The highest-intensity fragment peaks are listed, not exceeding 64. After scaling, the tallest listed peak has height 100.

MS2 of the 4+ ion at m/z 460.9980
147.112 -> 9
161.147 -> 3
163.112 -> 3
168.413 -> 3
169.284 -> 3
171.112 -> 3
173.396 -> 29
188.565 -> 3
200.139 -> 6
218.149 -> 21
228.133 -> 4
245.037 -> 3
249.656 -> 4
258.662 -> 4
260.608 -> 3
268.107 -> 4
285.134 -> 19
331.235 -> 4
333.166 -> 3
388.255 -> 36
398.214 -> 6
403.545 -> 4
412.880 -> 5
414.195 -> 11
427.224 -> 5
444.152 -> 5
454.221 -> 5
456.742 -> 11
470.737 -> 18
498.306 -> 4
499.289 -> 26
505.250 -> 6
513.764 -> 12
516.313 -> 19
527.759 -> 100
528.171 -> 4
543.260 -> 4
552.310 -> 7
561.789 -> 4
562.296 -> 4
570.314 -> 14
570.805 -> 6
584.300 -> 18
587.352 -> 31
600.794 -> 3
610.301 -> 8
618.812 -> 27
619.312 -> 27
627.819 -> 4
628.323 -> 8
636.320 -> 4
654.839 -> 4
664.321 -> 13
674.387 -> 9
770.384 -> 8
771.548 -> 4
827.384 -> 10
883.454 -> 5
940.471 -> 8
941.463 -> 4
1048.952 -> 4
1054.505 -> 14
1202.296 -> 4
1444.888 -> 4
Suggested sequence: FHIEHYLNLSAQGIAK (firm, 99%)
PTMs: none; Calculated mass: 1839.9632 Da; Error: -0.1 ppm; Matched intensity: 69%; Cleavages seen: 13 of 15; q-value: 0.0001; Protein match: AI-2 transport protein TqsA (tqsA, A0A0D8FUB6); Organism: Ferrimicrobium acidiphilum
Identified fragments:
527.759 b(8) 2+
388.255 y(4)
587.352 y(6)
619.312 b(10)-H2O 2+ isotope
618.812 b(10)-H2O 2+
499.289 y(5)-NH3
218.149 y(2)
285.134 b(2)
516.313 y(5)
584.300 b(9) 2+
470.737 b(7) 2+
1054.505 b(8)
664.321 b(5)
456.742 parent-NH3 4+
414.195 b(6) 2+
827.384 b(6)
674.387 y(7)
147.112 y(1)
940.471 b(7)
398.214 b(3)
200.139 y(2)-H2O
627.819 b(10) 2+
331.235 y(3)
636.320 a(5)
258.662 y(5) 2+
228.133 int LN
171.112 int GI

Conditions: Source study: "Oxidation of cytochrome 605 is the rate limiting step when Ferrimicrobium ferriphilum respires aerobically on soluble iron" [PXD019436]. The sample was prepared from Ferrimicrobium acidiphilum DSM 19497. Sample details: run type: fraction series; strain: DSM 19497; material: cells; fraction: basic reverse phase fraction 05. Protease: trypsin. Instrument: Orbitrap Fusion; fragmentation: HCD.